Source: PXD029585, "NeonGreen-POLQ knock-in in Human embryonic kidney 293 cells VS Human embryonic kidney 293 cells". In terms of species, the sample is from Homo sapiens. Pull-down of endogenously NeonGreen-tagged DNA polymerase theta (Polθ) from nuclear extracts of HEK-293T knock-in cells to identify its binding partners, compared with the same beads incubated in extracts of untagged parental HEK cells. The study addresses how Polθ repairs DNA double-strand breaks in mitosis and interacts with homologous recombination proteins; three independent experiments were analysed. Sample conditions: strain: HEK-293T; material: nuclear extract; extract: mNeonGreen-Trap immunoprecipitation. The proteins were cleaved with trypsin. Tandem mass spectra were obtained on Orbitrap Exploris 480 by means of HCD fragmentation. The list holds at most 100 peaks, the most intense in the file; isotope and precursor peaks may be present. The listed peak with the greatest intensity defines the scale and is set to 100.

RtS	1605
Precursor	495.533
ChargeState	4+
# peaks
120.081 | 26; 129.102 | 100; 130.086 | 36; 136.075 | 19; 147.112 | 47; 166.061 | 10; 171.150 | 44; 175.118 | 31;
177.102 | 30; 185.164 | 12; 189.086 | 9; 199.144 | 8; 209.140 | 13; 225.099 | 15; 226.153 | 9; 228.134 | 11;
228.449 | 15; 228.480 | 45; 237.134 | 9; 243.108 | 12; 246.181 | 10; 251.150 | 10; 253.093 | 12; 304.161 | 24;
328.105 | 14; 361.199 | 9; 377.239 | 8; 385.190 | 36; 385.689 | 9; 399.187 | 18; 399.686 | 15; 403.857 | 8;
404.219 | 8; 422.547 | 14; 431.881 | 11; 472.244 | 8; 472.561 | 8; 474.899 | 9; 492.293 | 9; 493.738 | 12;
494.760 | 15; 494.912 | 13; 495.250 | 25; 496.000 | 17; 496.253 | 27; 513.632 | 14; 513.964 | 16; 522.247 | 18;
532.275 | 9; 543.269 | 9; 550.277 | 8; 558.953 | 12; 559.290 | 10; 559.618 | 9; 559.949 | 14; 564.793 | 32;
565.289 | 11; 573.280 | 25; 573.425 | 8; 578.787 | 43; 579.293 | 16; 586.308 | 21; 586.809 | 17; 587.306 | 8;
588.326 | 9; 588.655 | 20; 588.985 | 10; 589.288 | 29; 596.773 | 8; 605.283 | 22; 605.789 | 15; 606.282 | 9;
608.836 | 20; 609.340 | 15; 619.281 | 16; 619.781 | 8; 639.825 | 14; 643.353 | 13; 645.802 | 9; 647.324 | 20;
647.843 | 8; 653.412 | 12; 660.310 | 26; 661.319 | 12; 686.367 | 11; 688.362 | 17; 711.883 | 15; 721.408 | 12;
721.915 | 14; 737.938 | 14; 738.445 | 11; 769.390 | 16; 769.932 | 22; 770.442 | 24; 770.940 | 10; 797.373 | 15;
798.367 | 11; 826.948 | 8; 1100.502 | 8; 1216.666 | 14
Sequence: VVQNPPKPVM(+15.99)TTRPTAVK, probable
Modifications: oxidation on M10
Elemental formula: C87H151N25O25S
Intensity explained: 25%
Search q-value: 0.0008
Source protein: Formin-binding protein 4 (FNBP4, Q8N3X1)
Location: 85-102
Species: Homo sapiens
Precursor neutral mass: 1978.103 Da
Residues the ladder does not order: P6-K7, P8-A16
Peak labels: 147.112 = y1 | 246.181 = y2 | 1216.666 = y11 | 608.836 = y11²⁺ | 721.408 = y13²⁺ | 769.932 = y14²⁺ | 513.632 = y14³⁺ | 826.948 = y15²⁺ | 199.144 = b2 | 129.102 = y1-H2O | 130.086 = y1-NH3 | 653.412 = y6-H2O | 737.938 = y14-CH4SO²⁺ | 171.150 = a2 | 513.964 = y14³⁺ isotope | 609.340 = y11²⁺ isotope | 721.915 = y13²⁺ isotope | 738.445 = y14-CH4SO²⁺ isotope